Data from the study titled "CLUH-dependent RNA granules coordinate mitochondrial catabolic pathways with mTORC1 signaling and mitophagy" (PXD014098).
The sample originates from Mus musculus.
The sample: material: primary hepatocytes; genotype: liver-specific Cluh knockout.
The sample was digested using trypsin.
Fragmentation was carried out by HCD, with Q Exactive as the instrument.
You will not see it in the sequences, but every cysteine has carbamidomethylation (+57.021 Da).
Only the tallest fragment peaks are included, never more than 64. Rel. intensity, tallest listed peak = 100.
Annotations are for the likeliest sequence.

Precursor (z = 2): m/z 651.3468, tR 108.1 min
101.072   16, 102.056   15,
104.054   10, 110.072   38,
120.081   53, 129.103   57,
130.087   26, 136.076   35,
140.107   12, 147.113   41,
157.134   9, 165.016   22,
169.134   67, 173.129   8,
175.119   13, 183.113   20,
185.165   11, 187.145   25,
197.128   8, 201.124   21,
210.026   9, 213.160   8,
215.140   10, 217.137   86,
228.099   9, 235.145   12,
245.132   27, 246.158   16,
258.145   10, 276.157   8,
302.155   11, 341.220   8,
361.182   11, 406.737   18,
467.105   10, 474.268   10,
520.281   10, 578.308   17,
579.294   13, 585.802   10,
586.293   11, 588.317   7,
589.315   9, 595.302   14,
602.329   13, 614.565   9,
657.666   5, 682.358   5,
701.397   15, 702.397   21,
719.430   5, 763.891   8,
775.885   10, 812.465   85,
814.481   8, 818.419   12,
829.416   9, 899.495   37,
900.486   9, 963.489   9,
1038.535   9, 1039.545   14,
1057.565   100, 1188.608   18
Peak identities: 246.158: y2 +RA, 361.182: y3 +D, 474.268: y4 +I, 602.329: y5 +Q, 812.465: y7 +PL, 406.737: y7(2+), 899.495: y8 +S, 1057.565: y10 +GT, 1188.608: y11 +M, 245.132: b2 +IM, 302.155: b3 +G, 1039.545: y10-H2O, 520.281: y10-H2O(2+), 585.802: y11-H2O(2+), 586.293: y11-NH3(2+), 682.358: b7-H2O, 1038.535: b10-H2O, 217.137: a2, 101.072: imm(Q), 104.054: imm(M)
Peptide candidates:
#1 IMGTSPLQIDRA - 0.99
Modified residues: none | Chemical formula: C55H96N16O18S | Precursor mass error: -1.4 ppm | Intensity explained: 41% | Backbone bonds with an ion: 9 of 11 | Organism: Mus musculus | Measured neutral mass: 1300.679 Da | Specificity: one end was not made by the enzyme | Residues the ladder does not order: P6-L7, R11-A12